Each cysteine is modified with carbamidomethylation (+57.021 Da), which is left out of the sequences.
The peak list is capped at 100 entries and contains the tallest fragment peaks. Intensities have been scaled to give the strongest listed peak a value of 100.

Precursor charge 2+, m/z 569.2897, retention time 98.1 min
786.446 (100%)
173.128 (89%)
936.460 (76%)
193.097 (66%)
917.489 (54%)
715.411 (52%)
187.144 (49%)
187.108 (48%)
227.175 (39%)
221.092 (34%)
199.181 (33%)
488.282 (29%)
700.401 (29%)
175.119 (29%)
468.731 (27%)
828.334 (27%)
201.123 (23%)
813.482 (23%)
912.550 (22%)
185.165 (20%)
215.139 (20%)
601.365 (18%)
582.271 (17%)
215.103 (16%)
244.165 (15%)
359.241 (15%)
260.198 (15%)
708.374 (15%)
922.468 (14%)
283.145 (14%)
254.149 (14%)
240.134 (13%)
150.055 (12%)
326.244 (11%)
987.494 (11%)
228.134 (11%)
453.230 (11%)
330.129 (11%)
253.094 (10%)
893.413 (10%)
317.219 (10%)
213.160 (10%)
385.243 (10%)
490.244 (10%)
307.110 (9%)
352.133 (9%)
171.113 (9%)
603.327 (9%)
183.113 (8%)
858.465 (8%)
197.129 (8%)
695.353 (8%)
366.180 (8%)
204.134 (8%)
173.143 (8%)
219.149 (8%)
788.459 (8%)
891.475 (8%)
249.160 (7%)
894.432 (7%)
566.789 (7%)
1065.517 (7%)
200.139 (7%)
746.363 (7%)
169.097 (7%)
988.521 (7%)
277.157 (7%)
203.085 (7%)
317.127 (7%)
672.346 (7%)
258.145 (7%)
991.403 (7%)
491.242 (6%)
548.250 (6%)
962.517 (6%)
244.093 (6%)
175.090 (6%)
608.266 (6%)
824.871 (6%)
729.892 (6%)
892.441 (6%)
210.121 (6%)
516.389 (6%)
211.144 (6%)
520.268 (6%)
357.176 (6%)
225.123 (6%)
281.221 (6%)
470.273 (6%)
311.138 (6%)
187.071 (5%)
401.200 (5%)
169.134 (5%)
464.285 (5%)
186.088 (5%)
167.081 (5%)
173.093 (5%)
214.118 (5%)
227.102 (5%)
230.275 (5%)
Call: GYMANIEALR (99%)
Modified residues: none | Molecular formula: C49H80N14O15S | Share of listed intensity explained: 28% | Protein: Putative prefoldin subunit alpha (aq_759, O66961) | Location: 25-34 | Protein's organism: Aquifex aeolicus | Measured neutral mass: 1136.565 Da
Peaks accounted for:
| m/z | ion |
|---|---|
| 786.446 | y7 |
| 193.097 | a2 |
| 917.489 | y8 |
| 715.411 | y6 |
| 221.092 | b2 |
| 488.282 | y4 |
| 175.119 | y1 |
| 601.365 | y5 |
| 359.241 | y3 |
| 352.133 | b3 |
| 203.085 | b2-H2O |
| 317.127 | MAN internal |
| 357.176 | NIE internal |
| 470.273 | y4-H2O |

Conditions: Sample source (organism): Aquifex aeolicus. Sample conditions: strain: VF5; material: cells; medium: SME mineral medium with thiosulfate under H2/CO2; time: late exponential phase; extract: total protein extract (5% SDS), S-Trap digestion. Enzyme used for proteolysis: trypsin. Instrument: Q Exactive, HCD.